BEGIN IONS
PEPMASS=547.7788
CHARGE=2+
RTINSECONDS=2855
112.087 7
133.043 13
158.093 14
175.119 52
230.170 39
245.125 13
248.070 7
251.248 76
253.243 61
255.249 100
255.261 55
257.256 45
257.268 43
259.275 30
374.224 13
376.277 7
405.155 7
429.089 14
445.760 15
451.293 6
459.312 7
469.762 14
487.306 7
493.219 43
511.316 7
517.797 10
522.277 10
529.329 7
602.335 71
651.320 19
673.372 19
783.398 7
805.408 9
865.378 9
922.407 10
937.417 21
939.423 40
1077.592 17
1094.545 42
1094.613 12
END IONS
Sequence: [TMT6plex]-GSIDAC[Carbamidomethyl]SR (99%)
Chemical formula: C40[13C]4H76N13[15N]O16S; Theoretical neutral mass: 1093.5389 Da; Share of listed intensity explained: 35%; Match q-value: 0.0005; Taxon: Cyprinodon variegatus; Neutral mass: 1093.543 Da
Fragment matches: 175.12 -> y1+ | 493.22 -> y4+ | 374.22 -> b2+ | 487.31 -> b3+ | 602.34 -> b4+ | 673.37 -> b5+ | 158.09 -> y1-NH3+ | 245.13 -> y2-NH3+ | 405.16 -> y3-NH3+ | 459.31 -> a3+ | 1094.55 -> p+ | 112.09 -> imm(R-NH3) | 133.04 -> imm(C(cam)) | 230.17 -> intact tag

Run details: The sample was sourced from Cyprinodon variegatus. Sample conditions: run type: fraction series; material: liver; sex: male; TMT mix: 5 ethinyl estradiol 100 ng/L pools and 5 solvent control (DMSO) pools; time: 7 days exposure. Digestion enzyme: trypsin. The mass spectrometer was LTQ Orbitrap Elite.